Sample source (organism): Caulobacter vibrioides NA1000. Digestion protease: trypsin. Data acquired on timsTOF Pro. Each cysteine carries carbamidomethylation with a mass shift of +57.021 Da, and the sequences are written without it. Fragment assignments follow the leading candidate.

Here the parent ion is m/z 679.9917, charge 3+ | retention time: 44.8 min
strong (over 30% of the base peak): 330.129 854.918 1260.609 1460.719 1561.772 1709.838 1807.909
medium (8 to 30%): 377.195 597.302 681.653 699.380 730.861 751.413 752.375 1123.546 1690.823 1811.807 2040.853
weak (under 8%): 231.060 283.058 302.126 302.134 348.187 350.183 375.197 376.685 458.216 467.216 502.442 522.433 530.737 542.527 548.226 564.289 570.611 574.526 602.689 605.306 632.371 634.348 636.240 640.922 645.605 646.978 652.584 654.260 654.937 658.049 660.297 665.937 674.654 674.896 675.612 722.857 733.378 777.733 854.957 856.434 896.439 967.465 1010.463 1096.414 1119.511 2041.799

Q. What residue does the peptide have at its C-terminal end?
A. Arginine [R].

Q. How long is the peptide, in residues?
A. The peptide is 17 residues long.

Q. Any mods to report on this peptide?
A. Negative.

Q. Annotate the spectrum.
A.
ion	m/z
y3	377.20
y5	605.31
y6	752.38
y6++	376.69
y8	1010.46
y9	1123.55
y10	1260.61
y12	1460.72
y12++	730.86
y13	1561.77
y14++	854.92
y15	1807.91
b2	231.06
b3	330.13
b8++	458.22
y14-H2O	1690.82
a3	302.13

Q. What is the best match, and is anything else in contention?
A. DDVFTSIHIEEFEVMAR (confident, 99%)

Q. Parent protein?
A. DNA-directed RNA polymerase subunit beta (rpoB, B8GZW7), residues 831 to 847.

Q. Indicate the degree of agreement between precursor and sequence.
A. By calculation the m/z is 679.9911, which means an error of +0.9 ppm.

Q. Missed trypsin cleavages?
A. No.